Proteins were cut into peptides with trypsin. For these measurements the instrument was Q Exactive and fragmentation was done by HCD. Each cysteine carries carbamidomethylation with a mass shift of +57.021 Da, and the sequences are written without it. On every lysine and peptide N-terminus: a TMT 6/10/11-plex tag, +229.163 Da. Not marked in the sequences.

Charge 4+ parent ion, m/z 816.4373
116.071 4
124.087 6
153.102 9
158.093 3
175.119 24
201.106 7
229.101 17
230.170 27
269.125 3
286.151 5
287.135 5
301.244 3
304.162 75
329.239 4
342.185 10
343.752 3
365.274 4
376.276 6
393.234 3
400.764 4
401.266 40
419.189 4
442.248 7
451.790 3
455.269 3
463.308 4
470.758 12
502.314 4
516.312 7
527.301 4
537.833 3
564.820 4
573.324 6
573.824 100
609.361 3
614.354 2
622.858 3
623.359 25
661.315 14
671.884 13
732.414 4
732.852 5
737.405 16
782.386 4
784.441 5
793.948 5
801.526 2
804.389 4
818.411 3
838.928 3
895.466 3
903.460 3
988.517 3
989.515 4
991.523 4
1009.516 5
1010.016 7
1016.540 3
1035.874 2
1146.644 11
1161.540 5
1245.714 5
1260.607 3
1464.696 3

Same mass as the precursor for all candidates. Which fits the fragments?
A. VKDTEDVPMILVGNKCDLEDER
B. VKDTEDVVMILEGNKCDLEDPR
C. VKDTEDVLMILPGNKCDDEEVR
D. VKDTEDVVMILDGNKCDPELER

A, namely VKDTEDVPMILVGNKCDLEDER. The counts of b and y ions that match are 23 for A, 12 for B, 12 for C and 13 for D.

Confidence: 99%
Fragment annotation: y(1)-NH3 at 158.093, y(1) at 175.119, int PM-CO at 201.106, int PM at 229.101, whole tag at 230.170, y(2)-H2O at 286.151, y(2)-NH3 at 287.135, a(1) at 301.244, y(2) at 304.162, b(1) at 329.239, int PMI at 342.185, b(2)²⁺ at 343.752, b(3)²⁺ at 401.266, y(3) at 419.189, b(4)²⁺ at 451.790, int PMIL at 455.269, b(5)²⁺ at 516.312, b(6)-H2O²⁺ at 564.820, b(6)²⁺ at 573.824, b(7)-H2O²⁺ at 614.354, b(7)²⁺ at 623.359, y(5) at 661.315, b(8)²⁺ at 671.884, y(10)²⁺ at 732.852, b(9)²⁺ at 737.405, y(11)²⁺ at 782.386, b(10)²⁺ at 793.948, b(3) at 801.526, y(12)²⁺ at 838.928, y(13)²⁺ at 895.466, y(15)²⁺ at 1009.516, y(15)²⁺ 13C at 1010.016, b(6) at 1146.644, b(7) at 1245.714, y(10) at 1464.696